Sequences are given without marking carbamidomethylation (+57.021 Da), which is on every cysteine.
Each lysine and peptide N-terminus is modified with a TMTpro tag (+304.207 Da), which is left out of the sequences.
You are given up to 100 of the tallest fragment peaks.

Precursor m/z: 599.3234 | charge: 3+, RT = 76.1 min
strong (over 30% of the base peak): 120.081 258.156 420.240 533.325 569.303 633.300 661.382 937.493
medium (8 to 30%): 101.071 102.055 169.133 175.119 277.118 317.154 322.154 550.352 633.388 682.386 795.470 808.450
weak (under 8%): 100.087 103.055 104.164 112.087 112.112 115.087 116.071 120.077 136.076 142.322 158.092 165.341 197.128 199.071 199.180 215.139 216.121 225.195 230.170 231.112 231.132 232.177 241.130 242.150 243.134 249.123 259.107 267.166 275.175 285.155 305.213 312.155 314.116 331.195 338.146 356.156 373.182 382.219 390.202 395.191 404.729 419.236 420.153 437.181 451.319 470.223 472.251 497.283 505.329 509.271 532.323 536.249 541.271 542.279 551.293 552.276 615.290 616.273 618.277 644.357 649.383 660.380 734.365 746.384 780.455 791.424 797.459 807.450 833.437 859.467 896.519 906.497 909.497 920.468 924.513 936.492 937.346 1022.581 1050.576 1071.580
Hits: {"DLQFELIPVDM[Oxidation]R": "almost certain"}
Formula: C74[13C]7H131N17[15N]2O24S
Residues the ladder does not order: none
Peak annotations:
b3: 661.382
Imm-F: 120.081
y5-CH4SO: 569.303
y2-CH4SO: 258.156
b5: 937.493
b1: 420.240
y5: 633.300
b2: 533.325
b4: 808.450
y2: 322.154
int FE: 277.118
Imm-E: 102.055
y1: 175.119
y7-CH4SO: 795.470
y6-CH4SO: 682.386
int PV-CO: 169.133
y5++: 317.154
a3: 633.388
Imm-Q: 101.071
b6: 1050.576
int PVD: 312.155
y3-CH4SO: 373.182
a5: 909.497
a4: 780.455
y4-CH4SO: 472.251
y4: 536.249
int FE-CO: 249.123
int PV: 197.128
y3: 437.181
y5-CH4SO++: 285.155
a2: 505.329
y1-NH3: 158.092
y6: 746.384
y8-CH4SO: 924.513
tag ion: 305.213
int EL-CO: 215.139
Imm-R-NH3: 112.087
y7: 859.467
y9-CH4SO: 1071.580
b5-NH3: 920.468
a6: 1022.581
b4-NH3: 791.424
int EL: 243.134
int FE-H2O: 259.107
y5-NH3: 616.273
int FEL: 390.202
b3-NH3: 644.357
int LQ: 242.150
y5-H2O: 615.290
y3-NH3: 420.153

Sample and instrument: The sample derives from Arabidopsis thaliana. Nine-day-old seedlings were lysed in SDT buffer, digested with trypsin by FASP, and 100 µg peptides per sample were TMT-labelled. The pooled peptides were fractionated and analysed by LC-MS/MS on a Q Exactive HF. Conditions of this sample: material: seedlings; medium: MS solid medium. The enzyme used for digestion was trypsin. Spectra were acquired by HCD fragmentation; the instrument was Q Exactive HF.